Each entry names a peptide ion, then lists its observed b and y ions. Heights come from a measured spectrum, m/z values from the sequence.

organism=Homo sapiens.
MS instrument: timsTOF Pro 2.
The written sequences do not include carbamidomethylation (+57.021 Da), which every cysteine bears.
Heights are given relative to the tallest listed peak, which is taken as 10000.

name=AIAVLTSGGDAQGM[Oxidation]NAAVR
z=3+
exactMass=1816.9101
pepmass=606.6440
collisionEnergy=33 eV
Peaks
{862.420, 10000} (y8)
{367.684, 9814} (y7++)
{1162.527, 9258} (y12)
{625.283, 9072} (y13++)
{732.349, 8521} (y15++)
{956.505, 8428} (b11)
{468.318, 7778} (b5)
{345.224, 7036} (y3)
{734.361, 6758} (y7)
{675.807, 6665} (y14++)
{530.305, 6572} (y5)
{677.340, 6206} (y6)
{569.366, 6021} (b6)
{355.234, 5464} (b4)
{416.262, 5186} (y4)
{1249.559, 5000} (y13)
{933.457, 4629} (y9)
{1048.484, 4536} (y10)
{256.166, 4353} (b3)
{885.468, 4167} (b10)
{1105.505, 2037} (y11)
{1463.691, 926} (y15)

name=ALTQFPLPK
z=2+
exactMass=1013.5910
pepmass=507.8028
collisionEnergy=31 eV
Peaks
{601.371, 10000} (y5)
{729.429, 10000} (y6)
{830.477, 8276} (y7)
{943.561, 8115} (y8)
{414.235, 7212} (b4)
{244.166, 7129} (y2)
{357.250, 6392} (y3)
{454.302, 4263} (y4)
{561.303, 3770} (b5)

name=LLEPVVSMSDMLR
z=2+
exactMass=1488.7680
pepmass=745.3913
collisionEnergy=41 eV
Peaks
{1134.565, 10000} (y10)
{839.375, 7998} (y7)
{938.443, 5874} (y8)
{651.408, 5376} (b6)
{356.218, 5312} (b3)
{621.302, 4438} (y5)
{1037.512, 4438} (y9)
{752.343, 4250} (y6)
{419.243, 3625} (y3)
{1263.607, 3438} (y11)
{552.339, 2876} (b5)

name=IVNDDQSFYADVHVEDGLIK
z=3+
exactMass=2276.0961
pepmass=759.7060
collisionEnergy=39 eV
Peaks
{598.320, 10000} (y11++)
{674.372, 6079} (y6)
{975.958, 5479} (y17++)
{918.444, 5327} (y16++)
{1032.979, 5225} (y18++)
{505.287, 5176} (y9++)
{753.385, 5073} (y13++)
{273.168, 4321} (y5++)
{910.499, 4272} (y8)
{327.203, 4070} (b3)
{1009.568, 4070} (y9)
{773.440, 4021} (y7)
{562.801, 3618} (y10++)
{860.931, 3467} (y15++)
{545.329, 3215} (y5)
{919.416, 3215} (b8)
{679.851, 3115} (y12++)
{796.901, 3115} (y14++)
{442.230, 2815} (b4)
{1195.632, 2462} (y11)
{1124.595, 2412} (y10)
{1358.695, 2362} (y12)
{557.257, 1809} (b5)
{1082.513, 1206} (y19++)
{1592.796, 1206} (y14)
{1082.479, 955} (b9)

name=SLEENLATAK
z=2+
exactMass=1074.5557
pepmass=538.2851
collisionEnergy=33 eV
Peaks
{875.447, 10000} (y8)
{858.420, 3428} (b8)
{330.166, 3196} (b3)
{459.209, 3196} (b4)
{686.336, 2676} (b6)
{746.404, 2546} (y7)
{988.531, 2260} (y9)
{390.235, 2208} (y4)
{617.362, 2181} (y6)
{503.319, 1948} (y5)
{319.198, 1818} (y3)
{573.251, 1403} (b5)
{218.150, 1350} (y2)

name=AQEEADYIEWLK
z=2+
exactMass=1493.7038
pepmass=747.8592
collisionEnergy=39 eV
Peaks
{575.319, 10000} (y4)
{260.197, 9814} (y2)
{458.188, 6758} (b4)
{688.403, 6387} (y5)
{1295.615, 6387} (y10)
{446.276, 6021} (y3)
{644.252, 5093} (b6)
{966.493, 5000} (y7)
{1037.530, 4629} (y8)
{1166.573, 3796} (y9)
{851.466, 3240} (y6)
{807.316, 2778} (b7)

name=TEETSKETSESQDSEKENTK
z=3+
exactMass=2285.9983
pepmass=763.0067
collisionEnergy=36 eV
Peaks
{806.353, 10000} (y14++)
{691.307, 8149} (y12++)
{1020.430, 6294} (b18++)
{950.443, 4907} (y8)
{993.437, 4629} (b9)
{805.357, 3796} (b7)
{835.416, 2130} (y7)

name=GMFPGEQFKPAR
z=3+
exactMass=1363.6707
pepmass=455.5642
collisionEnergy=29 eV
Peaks
{515.277, 10000} (y9++)
{618.372, 5161} (y5)
{438.240, 4839} (y7++)
{588.812, 4480} (y10++)
{373.719, 4121} (y6++)
{932.495, 4080} (y8)
{343.209, 3000} (y3)
{1029.548, 2881} (y9)
{875.473, 2759} (y7)
{466.751, 2400} (y8++)
{746.431, 2360} (y6)
{560.268, 2120} (b10++)
{471.304, 1920} (y4)

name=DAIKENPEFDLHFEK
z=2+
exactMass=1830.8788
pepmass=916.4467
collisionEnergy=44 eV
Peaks
{671.336, 10000} (b6)
{1275.600, 8667} (y10)
{557.293, 7334} (b5)
{560.283, 7251} (y4)
{935.462, 6919} (y7)
{276.155, 6831} (y2)
{1064.505, 5752} (y8)
{1272.611, 4583} (b11)
{1404.643, 4583} (y11)
{1161.557, 4084} (y9)

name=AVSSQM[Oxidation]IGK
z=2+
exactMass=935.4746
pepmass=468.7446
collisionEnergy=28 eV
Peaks
{766.376, 10000} (y7)
{464.254, 2455} (y4)
{865.445, 2455} (y8)
{204.134, 2363} (y2)
{317.218, 1727} (y3)
{620.271, 1666} (b6)
{592.312, 1484} (y5)
{679.344, 1455} (y6)